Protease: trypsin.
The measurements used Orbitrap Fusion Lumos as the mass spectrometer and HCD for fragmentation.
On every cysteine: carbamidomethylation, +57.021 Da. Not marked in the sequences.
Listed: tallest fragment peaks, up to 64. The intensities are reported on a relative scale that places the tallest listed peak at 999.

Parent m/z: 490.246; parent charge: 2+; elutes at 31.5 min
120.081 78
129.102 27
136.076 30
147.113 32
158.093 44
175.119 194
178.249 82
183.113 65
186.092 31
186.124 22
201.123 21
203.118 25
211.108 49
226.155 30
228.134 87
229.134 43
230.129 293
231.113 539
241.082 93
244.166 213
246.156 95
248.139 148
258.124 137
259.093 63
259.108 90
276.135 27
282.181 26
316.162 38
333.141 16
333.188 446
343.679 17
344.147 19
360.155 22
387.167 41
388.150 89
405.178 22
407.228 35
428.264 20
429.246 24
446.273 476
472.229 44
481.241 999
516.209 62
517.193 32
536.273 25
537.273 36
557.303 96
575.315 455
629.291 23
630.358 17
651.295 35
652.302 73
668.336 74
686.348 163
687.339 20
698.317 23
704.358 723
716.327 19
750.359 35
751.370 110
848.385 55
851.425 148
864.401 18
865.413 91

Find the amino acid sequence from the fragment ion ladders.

Given a precursor m/z of 490.246 and a charge of 2+, the neutral mass equals 978.477 Da.

y ions: C-terminus first, starting mass water plus a proton (19.018):
y1 175.119: +156.101 = R
y2 246.156: +71.037 = A
y3 333.188: +87.032 = S
y4 446.273: +113.085 = L/I
y5 575.315: +129.042 = E
y6 704.358: +129.043 = E
y7 851.425: +147.067 = F
Delta (MH+ - last y): 128.06 = Q

b series, reading in from the N-terminus, initial value a proton (1.007):
b2 276.135: +275.128 = tentatively F + Q, or K + M(+15.99), order unknown
b3 405.178: +129.043 = E

Matched to QFEELSAR, 978.477 Da calc. Telling L from I takes more than these masses.

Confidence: near certain
Labelled peaks:
precursor-H2O++ 481.241
y6+ 704.358
y4+ 446.273
y5+ 575.315
y3+ 333.188
y1+ 175.119
y6-H2O+ 686.348
y7+ 851.425
a2+ 248.139
b2-H2O+ 258.124
y5-H2O+ 557.303
y2+ 246.156
internal-EE-H2O 241.082
b2-NH3+ 259.108
b3-NH3+ 388.150
imm F 120.081
internal-LS-H2O 183.113
internal-EE 259.093
b4-H2O+ 516.209
y1-NH3+ 158.093
b3-H2O+ 387.167
y3-NH3+ 316.162
b4-NH3+ 517.193
b2+ 276.135
y4-NH3+ 429.246
b5-H2O+ 629.291
b3+ 405.178
internal-LS 201.123
y4-H2O+ 428.264
b6-H2O+ 716.327
y6-H2O++ 343.679